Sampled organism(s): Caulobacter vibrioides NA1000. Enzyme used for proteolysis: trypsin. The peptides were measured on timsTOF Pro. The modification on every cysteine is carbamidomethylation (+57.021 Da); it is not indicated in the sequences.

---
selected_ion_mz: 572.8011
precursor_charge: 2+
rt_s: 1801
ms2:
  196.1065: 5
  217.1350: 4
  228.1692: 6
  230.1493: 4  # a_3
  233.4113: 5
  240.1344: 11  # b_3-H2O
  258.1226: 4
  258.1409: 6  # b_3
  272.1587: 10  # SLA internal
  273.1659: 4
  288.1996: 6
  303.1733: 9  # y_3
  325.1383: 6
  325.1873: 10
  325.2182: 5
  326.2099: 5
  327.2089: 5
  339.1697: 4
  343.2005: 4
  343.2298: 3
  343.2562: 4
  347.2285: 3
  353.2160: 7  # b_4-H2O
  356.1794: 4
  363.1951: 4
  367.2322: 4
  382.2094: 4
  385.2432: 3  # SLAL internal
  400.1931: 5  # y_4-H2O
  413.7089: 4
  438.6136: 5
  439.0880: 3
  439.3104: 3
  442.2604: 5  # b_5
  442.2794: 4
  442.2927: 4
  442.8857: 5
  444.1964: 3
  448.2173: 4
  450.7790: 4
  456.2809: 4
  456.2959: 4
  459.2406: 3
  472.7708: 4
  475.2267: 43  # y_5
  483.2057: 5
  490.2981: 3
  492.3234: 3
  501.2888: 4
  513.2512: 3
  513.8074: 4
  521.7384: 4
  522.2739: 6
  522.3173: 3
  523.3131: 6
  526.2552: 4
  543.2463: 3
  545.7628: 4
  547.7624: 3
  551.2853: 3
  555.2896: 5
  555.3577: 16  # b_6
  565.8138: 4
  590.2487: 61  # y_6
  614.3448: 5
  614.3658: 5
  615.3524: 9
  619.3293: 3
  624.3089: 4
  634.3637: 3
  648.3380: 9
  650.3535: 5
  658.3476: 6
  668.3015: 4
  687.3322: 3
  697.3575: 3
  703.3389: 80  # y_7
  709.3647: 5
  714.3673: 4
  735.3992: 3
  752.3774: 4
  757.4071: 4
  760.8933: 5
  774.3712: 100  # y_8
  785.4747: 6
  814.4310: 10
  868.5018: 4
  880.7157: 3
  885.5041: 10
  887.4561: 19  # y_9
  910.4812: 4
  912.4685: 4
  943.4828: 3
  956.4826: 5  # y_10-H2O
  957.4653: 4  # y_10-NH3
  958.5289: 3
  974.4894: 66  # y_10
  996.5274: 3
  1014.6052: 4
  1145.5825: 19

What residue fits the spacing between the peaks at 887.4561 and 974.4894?
Gap 87.0333: serine (S), residue mass 87.0320.

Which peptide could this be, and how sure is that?
AVSLALDGDAGR
P(correct): 0.99

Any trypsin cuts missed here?
Zero.

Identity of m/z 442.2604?
The peak at m/z 442.2604 is b_5: the first 5 residues (AVSLA), charge 1+.